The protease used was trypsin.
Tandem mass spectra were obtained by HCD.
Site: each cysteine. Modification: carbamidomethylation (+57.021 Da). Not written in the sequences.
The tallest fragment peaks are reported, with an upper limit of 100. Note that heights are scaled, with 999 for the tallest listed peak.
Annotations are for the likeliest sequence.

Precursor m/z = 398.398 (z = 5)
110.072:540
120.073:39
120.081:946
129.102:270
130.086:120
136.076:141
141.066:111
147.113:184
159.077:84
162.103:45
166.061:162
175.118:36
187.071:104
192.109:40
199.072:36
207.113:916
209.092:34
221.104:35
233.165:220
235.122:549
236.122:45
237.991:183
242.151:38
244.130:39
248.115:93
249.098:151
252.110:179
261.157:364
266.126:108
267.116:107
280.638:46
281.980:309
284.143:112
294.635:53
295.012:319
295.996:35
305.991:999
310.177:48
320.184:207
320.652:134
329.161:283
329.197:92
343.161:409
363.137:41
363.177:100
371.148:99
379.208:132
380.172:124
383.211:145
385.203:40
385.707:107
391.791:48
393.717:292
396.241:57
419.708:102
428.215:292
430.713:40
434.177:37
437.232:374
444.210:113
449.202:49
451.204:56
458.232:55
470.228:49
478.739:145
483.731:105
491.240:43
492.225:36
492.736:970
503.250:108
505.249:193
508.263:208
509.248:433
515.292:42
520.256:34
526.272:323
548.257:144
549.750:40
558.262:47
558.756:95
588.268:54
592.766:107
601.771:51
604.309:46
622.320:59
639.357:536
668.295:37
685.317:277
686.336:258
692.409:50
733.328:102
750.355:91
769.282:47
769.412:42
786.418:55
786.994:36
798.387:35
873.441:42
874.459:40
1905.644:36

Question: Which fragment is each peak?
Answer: {"y1": 147.113, "y2": 261.157, "y4": 526.272, "y5": 639.357, "y5++": 320.184, "y6": 786.418, "y6++": 393.717, "y7++": 437.232, "b2": 235.122, "b3": 363.177, "b5": 548.257, "b6": 685.317, "b6++": 343.161, "b8++": 428.215, "b9++": 492.736, "b10++": 558.262, "b11++": 601.771, "y1-H2O": 129.102, "y1-NH3": 130.086, "y2-NH3": 244.130, "y4-H2O": 508.263, "y4-NH3": 509.248, "y6-NH3++": 385.203, "y9-NH3++": 558.756, "b6-NH3": 668.295, "b9-H2O++": 483.731, "b10-NH3++": 549.750, "b11-H2O++": 592.766, "int. GE-CO": 159.077, "int. GE": 187.071, "int. LQ": 242.151, "int. HN": 252.110, "int. HQ": 266.126, "int. QHI": 379.208, "int. HQGQ": 451.204, "H immonium": 110.072, "F immonium": 120.081}

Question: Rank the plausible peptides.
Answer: PHQGQHIGEMSFLQHNK
Probability: 99%

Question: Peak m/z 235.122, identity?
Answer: m/z 235.122 is labelled b2, which refers to the first 2 residues (PH), charge 1+.

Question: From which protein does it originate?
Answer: Vascular endothelial growth factor A, long form (VEGFA, P15692), residues 291 to 307.